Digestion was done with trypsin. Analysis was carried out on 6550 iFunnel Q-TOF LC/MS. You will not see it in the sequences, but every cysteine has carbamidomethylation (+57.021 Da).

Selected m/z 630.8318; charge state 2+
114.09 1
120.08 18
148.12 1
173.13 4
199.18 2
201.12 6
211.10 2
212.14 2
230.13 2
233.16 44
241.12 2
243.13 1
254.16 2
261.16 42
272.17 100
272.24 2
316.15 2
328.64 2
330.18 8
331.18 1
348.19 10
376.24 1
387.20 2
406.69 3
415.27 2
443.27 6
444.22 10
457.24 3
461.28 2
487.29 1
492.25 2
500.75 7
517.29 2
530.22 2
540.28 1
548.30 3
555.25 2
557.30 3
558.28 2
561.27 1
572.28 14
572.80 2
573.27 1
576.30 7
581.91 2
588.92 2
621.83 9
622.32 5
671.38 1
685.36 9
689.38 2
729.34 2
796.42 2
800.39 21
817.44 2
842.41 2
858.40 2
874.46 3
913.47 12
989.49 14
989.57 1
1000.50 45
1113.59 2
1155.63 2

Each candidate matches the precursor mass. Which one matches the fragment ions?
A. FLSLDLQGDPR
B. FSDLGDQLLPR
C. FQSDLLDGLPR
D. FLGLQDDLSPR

Best fit: A
Match counts for b and y ions: 20 for A, 4 for B, 4 for C and 7 for D.

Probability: 0.99
Ion assignments: 272.17 y(2), 387.20 y(3), 444.22 y(4), 572.28 y(5), 685.36 y(6), 800.39 y(7), 913.47 y(8), 457.24 y(8) 2+, 1000.50 y(9), 500.75 y(9) 2+, 1113.59 y(10), 557.30 y(10) 2+, 261.16 b(2), 348.19 b(3), 461.28 b(4), 576.30 b(5), 689.38 b(6), 817.44 b(7), 874.46 b(8), 989.49 b(9), 555.25 y(5)-NH3, 492.25 y(9)-NH3 2+, 330.18 b(3)-H2O, 443.27 b(4)-H2O, 558.28 b(5)-H2O, 671.38 b(6)-H2O, 233.16 a(2), 548.30 a(5), 621.83 p-H2O 2+, 622.32 p-NH3 2+, 173.13 int. LS-CO, 201.12 int. LS, 316.15 int. SLD, 120.08 F immonium